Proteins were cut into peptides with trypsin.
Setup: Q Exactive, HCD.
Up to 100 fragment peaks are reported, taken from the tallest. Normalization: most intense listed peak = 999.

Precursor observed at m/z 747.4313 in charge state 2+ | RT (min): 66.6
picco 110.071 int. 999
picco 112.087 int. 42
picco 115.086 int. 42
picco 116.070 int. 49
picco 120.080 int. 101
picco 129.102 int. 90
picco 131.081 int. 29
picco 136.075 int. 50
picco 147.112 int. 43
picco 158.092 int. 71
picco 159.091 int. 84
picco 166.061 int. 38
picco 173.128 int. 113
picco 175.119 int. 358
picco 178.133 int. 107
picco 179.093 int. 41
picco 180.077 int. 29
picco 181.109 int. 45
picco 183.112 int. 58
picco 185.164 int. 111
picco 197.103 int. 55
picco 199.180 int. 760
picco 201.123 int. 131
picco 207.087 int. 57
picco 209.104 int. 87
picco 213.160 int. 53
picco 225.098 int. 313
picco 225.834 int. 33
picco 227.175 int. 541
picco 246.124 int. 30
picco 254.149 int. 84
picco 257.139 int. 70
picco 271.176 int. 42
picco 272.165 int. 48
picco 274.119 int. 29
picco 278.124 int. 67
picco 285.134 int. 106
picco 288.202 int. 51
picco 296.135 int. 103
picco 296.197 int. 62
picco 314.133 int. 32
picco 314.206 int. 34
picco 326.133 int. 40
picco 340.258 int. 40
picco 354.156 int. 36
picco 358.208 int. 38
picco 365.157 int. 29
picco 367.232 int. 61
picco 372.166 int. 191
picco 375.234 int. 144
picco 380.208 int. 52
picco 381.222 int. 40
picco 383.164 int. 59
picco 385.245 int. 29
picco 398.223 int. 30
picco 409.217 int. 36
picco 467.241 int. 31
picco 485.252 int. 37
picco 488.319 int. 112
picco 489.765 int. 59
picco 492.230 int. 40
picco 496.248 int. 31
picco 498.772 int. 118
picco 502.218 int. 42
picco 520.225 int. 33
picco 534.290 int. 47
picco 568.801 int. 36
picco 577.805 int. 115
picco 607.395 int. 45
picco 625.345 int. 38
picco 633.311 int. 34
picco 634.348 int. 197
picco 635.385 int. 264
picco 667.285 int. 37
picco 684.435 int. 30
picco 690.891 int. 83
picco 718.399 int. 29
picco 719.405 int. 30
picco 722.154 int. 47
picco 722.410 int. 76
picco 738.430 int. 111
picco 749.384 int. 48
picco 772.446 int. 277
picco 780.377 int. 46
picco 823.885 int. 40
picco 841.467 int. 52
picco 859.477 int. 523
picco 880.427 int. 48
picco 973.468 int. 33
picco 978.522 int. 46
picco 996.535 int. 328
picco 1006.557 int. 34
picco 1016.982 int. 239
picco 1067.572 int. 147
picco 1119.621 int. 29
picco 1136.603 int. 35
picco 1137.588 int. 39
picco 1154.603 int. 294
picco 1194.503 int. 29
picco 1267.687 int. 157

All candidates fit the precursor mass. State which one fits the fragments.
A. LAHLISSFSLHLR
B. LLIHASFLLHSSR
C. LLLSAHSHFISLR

Answer: C, LLLSAHSHFISLR.

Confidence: 0.99
Ions assigned:
110.071,H immonium
112.087,R-NH3 immonium
120.080,F immonium
158.092,y1-NH3
173.128,internal LS-CO
175.119,y1
181.109,internal AH-CO
183.112,internal LS-H2O
197.103,internal HS-CO
199.180,a2
201.123,internal LS
207.087,internal HS-H2O
209.104,internal AH
225.098,internal HS
227.175,b2
257.139,internal HF-CO
271.176,y2-NH3
278.124,internal SAH-H2O
285.134,internal HF
288.202,y2
296.135,internal SAH
296.197,internal LLS-H2O
314.206,internal LLS
340.258,b3
354.156,internal SHF-H2O
358.208,y3-NH3
372.166,internal SHF
375.234,y3
383.164,internal SAHS
385.245,internal LLSA
409.217,internal LSAH
485.252,internal SHFI
488.319,y4
489.765,y8-H2O 2+
498.772,y8 2+
534.290,y9 2+
568.801,y10-H2O 2+
577.805,y10 2+
607.395,a6
625.345,y11-H2O 2+
634.348,y11 2+
635.385,b6
690.891,y12 2+
738.430,parent-H2O 2+
772.446,y6
841.467,b8-H2O
859.477,b8
978.522,y8-H2O
996.535,y8
1067.572,y9
1119.621,b10
1136.603,y10-H2O
1154.603,y10
1267.687,y11